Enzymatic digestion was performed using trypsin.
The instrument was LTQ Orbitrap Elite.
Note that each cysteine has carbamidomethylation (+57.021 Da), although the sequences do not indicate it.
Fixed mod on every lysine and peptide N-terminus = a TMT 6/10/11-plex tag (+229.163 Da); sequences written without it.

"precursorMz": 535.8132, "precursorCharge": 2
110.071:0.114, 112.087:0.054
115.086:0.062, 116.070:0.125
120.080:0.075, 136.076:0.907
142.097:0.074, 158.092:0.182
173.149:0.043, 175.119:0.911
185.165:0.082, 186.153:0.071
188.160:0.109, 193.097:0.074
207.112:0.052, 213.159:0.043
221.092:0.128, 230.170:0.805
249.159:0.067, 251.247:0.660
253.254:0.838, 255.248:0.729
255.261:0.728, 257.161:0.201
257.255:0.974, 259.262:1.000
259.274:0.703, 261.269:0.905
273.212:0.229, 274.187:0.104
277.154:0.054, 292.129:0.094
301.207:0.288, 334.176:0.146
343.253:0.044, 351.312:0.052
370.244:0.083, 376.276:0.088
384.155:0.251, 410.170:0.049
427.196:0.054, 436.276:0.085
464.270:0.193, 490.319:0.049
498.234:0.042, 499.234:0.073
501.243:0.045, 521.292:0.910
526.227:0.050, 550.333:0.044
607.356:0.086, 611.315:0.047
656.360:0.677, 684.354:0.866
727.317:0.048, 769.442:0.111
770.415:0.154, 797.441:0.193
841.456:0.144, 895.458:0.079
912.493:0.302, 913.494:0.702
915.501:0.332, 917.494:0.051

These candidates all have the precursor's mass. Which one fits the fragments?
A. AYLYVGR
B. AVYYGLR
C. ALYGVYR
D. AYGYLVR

(D)
How many b and y ions does each candidate match? 5 for A, 3 for B, 3 for C and 10 for D.

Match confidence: 0.99
Assignments: 112.087 (Imm-R-NH3), 136.076 (Imm-Y), 158.092 (y1-NH3), 175.119 (y1), 230.170 (whole tag), 257.161 (y2-NH3), 273.212 (a1), 274.187 (y2), 301.207 (b1), 334.176 (internal GYL), 370.244 (y3-NH3), 384.155 (internal YGY), 436.276 (a2), 464.270 (b2), 521.292 (b3), 550.333 (y4), 607.356 (y5), 656.360 (a4), 684.354 (b4), 769.442 (a5), 770.415 (y6), 797.441 (b5)